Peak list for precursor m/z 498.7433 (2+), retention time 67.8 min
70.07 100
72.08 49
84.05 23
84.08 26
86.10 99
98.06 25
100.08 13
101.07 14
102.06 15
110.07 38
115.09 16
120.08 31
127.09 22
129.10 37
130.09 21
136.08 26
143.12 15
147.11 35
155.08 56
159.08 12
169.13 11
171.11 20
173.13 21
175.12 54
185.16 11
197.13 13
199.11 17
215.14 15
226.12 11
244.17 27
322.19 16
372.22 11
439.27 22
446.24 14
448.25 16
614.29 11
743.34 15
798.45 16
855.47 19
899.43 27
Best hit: PGVEYEFR, probability 99%
Mods: none
Elemental formula: C46H65N11O14
Theoretical neutral mass: 995.4712 Da
Precursor mass error: +0.8 ppm
Share of listed intensity explained: 43%
Bond coverage: 6 of 7
Protein match: Twitchin (unc-22, Q23551)
Location: 4115-4122
Protein's organism: Caenorhabditis elegans
Precursor neutral mass: 995.472 Da
Assignments: y1 = 175.12, y2 = 322.19, y4 = 614.29, y5 = 743.34, y7 = 899.43, b2 = 155.08, a2 = 127.09, Imm-P = 70.07, Imm-V = 72.08, Imm-E-18 = 84.05, Imm-E = 102.06, Imm-F = 120.08, Imm-Y = 136.08

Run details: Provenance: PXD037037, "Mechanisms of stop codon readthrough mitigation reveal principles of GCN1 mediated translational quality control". The study covers Caenorhabditis elegans and Homo sapiens. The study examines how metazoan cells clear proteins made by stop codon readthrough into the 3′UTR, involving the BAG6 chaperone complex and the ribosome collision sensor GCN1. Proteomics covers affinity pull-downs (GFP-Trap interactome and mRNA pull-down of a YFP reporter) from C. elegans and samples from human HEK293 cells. Protein cleavage by trypsin. MS instrument: Q Exactive HF | fragmentation: HCD.